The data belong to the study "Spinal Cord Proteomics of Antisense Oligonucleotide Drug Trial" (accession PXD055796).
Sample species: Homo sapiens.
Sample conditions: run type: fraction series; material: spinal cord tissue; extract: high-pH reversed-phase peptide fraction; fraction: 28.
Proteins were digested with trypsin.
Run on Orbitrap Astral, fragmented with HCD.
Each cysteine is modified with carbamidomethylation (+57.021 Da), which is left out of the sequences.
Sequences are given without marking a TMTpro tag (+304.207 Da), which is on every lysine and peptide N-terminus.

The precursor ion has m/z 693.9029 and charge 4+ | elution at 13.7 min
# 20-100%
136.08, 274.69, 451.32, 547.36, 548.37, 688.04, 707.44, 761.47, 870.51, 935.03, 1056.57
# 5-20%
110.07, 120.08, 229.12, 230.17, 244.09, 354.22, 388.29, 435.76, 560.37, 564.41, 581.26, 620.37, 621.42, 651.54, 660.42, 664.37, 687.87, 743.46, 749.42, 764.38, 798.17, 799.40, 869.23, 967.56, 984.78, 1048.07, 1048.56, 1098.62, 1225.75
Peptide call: EILTLLQGVHQGAGFQDIPK
Probability correct: 0.90
Chemical formula: C114[13C]14H208N28[15N]4O35; Monoisotopic mass: 2771.5831 Da; Error: -0.2 ppm; Bonds covered: 6 of 19; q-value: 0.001; Neutral mass: 2771.582 Da; Order taken from the database: E1-L3, L5-F15, Q16-D17
Assigned peaks: 110.07: imm. H, 120.08: imm. F, 229.12: int DI, 244.09: int QD, 274.69: y2++, 451.32: y1, 548.37: y2, 660.42: b3, 743.46: b4-H2O, 761.47: b4, 935.03: b15++, 1056.57: b17++